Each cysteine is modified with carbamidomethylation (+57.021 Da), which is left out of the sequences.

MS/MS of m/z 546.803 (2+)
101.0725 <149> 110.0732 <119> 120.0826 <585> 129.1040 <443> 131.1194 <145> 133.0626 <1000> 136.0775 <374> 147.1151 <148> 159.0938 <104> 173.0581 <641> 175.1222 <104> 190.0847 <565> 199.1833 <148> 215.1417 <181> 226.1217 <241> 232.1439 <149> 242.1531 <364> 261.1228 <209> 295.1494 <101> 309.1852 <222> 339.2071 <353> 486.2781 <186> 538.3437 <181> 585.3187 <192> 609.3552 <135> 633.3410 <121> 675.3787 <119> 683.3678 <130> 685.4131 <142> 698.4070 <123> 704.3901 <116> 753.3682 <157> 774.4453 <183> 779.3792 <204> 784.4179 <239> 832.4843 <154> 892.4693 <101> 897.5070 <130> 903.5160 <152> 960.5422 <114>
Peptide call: KAPQIFFAGN
Confidence in the match: almost certain, 99%
Close rivals: none
Modifications: none
Chemical formula: C52H77N13O13
Monoisotopic mass: 1091.5764 Da
Explained intensity: 59%
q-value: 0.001
Neutral mass: 1091.591 Da
Cleavage: one end was not made by the enzyme
Order taken from the database: K1-I5
Interpreted peaks:
ion	m/z
y1	133.0626
y2	190.0847
y3	261.1228
b5	538.3437
b6	685.4131
b7	832.4843
b8	903.5160
b9	960.5422
y2-NH3	173.0581
y7-NH3	779.3792
internal PQ	226.1217
internal QI	242.1531
internal FF	295.1494
internal PQI	339.2071
internal PQIF	486.2781
internal PQIFFA	704.3901
immonium Q	101.0725
immonium F	120.0826

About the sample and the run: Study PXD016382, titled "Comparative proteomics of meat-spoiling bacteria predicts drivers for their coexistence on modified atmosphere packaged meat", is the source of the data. Conditions of this sample: material: bacterial cells; medium: meat simulation medium; time: exponential growth phase. The peptides result from digestion with trypsin. Instrument used: Q Exactive HF-X. Fragmentation used: HCD.